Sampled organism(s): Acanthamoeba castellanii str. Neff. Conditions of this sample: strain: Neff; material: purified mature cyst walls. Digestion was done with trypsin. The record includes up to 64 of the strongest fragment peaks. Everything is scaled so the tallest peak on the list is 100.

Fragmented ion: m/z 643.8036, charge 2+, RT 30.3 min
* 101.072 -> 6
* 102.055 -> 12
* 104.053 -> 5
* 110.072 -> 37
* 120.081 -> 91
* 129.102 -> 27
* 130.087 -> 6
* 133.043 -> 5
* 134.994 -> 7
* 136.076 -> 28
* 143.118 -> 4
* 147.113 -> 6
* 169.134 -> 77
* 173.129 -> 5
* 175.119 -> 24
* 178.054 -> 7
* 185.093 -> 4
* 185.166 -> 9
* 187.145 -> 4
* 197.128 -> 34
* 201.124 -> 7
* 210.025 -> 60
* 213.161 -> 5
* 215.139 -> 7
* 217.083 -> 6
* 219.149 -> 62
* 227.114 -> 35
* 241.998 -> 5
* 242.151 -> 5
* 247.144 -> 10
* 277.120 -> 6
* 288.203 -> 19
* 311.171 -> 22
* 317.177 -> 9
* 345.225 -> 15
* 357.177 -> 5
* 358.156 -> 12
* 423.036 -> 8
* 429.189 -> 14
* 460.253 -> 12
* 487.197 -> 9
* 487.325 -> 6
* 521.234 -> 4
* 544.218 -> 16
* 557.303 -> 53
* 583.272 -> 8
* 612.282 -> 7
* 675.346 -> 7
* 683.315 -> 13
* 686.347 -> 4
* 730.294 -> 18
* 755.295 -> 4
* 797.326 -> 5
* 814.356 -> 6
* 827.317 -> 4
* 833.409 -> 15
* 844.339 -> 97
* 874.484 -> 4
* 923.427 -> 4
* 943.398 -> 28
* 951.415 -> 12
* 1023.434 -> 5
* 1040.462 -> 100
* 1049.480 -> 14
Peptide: FVPVNWDAMHA (0.99)
Chemical formula: C60H83N15O15S | Calculated mass: 1285.5914 Da | Explained intensity: 63% | Bonds covered: 8 of 10 | Taxon: Acanthamoeba castellanii | Order taken from the database: F1-V2, H10-A11
Fragment matches: 227.114: y2 | 358.156: y3 | 429.189: y4 | 544.218: y5 | 730.294: y6 | 844.339: y7 | 943.398: y8 | 1040.462: y9 | 247.144: b2 | 557.303: b5 | 827.317: y7-NH3 | 1023.434: y9-NH3 | 219.149: a2 | 169.134: internal VP-CO | 197.128: internal VP | 311.171: internal PVN | 683.315: internal PVNWDA | 104.053: imm. M | 110.072: imm. H | 120.081: imm. F